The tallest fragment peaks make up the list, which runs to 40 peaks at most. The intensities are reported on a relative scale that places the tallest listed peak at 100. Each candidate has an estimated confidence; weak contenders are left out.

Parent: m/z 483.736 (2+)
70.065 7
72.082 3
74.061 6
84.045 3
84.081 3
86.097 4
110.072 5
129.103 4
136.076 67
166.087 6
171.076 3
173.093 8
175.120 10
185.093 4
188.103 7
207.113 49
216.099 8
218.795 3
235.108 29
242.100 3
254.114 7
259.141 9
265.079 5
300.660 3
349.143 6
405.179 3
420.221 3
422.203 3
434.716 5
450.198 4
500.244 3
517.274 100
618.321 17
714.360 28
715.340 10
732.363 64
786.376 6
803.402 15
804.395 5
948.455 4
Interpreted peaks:
- 70.07: imm(P)
- 74.06: imm(T)
- 136.08: imm(Y)
- 175.12: y1
- 188.10: internal NT-CO
- 207.11: a2
- 216.10: internal NT
- 235.11: b2
- 259.14: y5++
- 300.66: y6-H2O++
- 420.22: y4
- 422.20: a4
- 450.20: b4
- 500.24: y5-NH3
- 517.27: y5
- 618.32: y6
- 714.36: y7-H2O
- 715.34: y7-NH3
- 732.36: y7
- 786.38: y8-NH3
- 803.40: y8
Match: YANTPASSR (0.99)
Modified residues: none; Theoretical neutral mass: 965.4567 Da; Share of listed intensity explained: 84%; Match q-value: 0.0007; Protein's organism: Homo sapiens; Precursor neutral mass: 965.457 Da; Residues whose order the peaks leave open: A6-S8

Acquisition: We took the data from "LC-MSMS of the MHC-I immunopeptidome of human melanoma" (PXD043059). Sample origin: Homo sapiens. The study maps the MHC class I immunopeptidome of human melanoma to identify tumor antigens for immunotherapy. HLA class I-bound peptides were immunopurified and sequenced by LC-MS/MS, and the peptides were identified against sample-specific databases built from RNA-sequencing. The deposited runs come from several melanoma samples (cell lines or tumor tissues), each injected once or twice, with no treatment groups. Experimental condition: extract: MHC class I immunoprecipitated peptides. No digest: the peptides were measured without adding a protease. MS instrument: orbitrap.